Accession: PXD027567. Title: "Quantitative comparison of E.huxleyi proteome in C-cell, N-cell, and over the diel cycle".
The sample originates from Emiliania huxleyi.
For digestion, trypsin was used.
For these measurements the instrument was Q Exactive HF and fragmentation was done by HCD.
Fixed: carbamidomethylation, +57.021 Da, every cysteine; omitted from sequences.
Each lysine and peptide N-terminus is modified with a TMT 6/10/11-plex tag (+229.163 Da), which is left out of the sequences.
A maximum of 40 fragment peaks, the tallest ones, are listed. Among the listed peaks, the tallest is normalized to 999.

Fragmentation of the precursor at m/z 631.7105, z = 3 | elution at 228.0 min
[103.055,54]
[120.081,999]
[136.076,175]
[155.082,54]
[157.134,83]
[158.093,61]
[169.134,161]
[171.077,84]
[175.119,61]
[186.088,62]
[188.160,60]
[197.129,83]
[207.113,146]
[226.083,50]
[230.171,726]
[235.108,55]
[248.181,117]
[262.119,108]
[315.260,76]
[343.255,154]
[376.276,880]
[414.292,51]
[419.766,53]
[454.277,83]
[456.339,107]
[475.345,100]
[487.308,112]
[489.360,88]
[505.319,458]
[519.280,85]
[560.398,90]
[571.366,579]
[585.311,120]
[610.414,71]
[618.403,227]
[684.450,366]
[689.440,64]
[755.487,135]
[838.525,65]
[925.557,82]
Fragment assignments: 120.081 is immonium F, 158.093 is internal-NA-CO, 186.088 is internal-NA, 207.113 is internal-SF-CO, 230.171 is tag ion, 235.108 is internal-SF, 262.119 is internal-FN, 315.260 is a1, 343.255 is b1, 376.276 is y1, 456.339 is b2, 487.308 is y2-H2O, 505.319 is y2, 571.366 is b3, 618.403 is y3, 684.450 is b4, 689.440 is y4, 755.487 is b5, 838.525 is b6-H2O, 925.557 is b7-H2O
Best hit: LLDLATSFNALEK
P(correct): 0.99
PTMs: only the fixed ones
Intensity explained: 76%
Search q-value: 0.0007
Neutral mass: 1892.110 Da